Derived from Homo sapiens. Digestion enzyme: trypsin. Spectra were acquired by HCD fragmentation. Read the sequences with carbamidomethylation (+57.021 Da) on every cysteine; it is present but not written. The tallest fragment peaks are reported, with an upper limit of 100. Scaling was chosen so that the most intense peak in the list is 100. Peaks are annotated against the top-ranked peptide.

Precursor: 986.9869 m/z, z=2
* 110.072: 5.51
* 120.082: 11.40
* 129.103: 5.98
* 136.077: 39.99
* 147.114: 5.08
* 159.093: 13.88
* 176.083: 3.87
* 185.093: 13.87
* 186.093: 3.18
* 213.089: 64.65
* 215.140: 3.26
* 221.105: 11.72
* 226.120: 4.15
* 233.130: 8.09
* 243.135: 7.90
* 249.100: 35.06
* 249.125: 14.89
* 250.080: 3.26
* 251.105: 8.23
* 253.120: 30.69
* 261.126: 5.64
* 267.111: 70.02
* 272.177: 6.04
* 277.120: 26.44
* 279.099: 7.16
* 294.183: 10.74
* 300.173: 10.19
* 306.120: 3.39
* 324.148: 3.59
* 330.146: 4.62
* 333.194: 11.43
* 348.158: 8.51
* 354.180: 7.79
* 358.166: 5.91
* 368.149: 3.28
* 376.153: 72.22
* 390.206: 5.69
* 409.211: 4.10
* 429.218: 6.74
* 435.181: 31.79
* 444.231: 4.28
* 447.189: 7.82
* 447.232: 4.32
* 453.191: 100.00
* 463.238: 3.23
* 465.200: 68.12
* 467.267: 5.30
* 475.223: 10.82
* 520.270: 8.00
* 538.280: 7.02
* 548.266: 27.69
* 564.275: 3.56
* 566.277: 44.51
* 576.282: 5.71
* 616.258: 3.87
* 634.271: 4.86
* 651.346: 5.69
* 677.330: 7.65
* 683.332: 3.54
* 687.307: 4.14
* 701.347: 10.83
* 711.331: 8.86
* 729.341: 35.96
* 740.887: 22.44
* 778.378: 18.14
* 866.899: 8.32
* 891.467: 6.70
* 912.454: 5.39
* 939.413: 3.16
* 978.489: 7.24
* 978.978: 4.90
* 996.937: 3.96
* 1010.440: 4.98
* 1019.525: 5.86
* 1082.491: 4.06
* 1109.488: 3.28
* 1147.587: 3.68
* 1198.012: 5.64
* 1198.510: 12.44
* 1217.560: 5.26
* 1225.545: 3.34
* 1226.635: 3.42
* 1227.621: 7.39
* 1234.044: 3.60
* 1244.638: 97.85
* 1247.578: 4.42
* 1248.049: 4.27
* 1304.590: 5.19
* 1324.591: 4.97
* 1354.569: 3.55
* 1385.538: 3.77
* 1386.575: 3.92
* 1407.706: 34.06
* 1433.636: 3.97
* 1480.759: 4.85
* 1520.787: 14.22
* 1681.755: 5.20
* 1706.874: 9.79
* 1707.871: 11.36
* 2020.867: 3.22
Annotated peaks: 147.114 y1+, 333.194 y2+, 576.282 y4+, 677.330 y5+, 778.378 y6+, 891.467 y7+, 1019.525 y8+, 1147.587 y9+, 1244.638 y10+, 1407.706 y11+, 1520.787 y12+, 1706.874 y13+, 267.111 b2+, 453.191 b3+, 566.277 b4+, 729.341 b5+, 129.103 y1-H2O+, 444.231 y3-NH3+, 1226.635 y10-H2O+, 249.100 b2-H2O+, 435.181 b3-H2O+, 548.266 b4-H2O+, 711.331 b5-H2O+, 538.280 a4+, 701.347 a5+, 215.140 internal-IT, 226.120 internal-PQ, 233.130 internal-YP-CO, 261.126 internal-YP, 272.177 internal-WL-CO, 300.173 internal-WL, 324.148 internal-HW, 354.180 internal-PQQ, 463.238 internal-WLY, 467.267 internal-PQQI, 110.072 imm(H), 136.077 imm(Y), 159.093 imm(W), 1707.871 y13+ M+1
Top candidate: EHWLYPQQITTN[Deamidated]QWK
Est. probability: 55%
Alternatives: EHWLYPQQITTNQ[Deamidated]WK, 40%
The fragments leave the site open.
Protein match: tRNA wybutosine-synthesizing protein 2 homolog (TRMT12, Q53H54) | Position in protein: 358-372 | Organism: Homo sapiens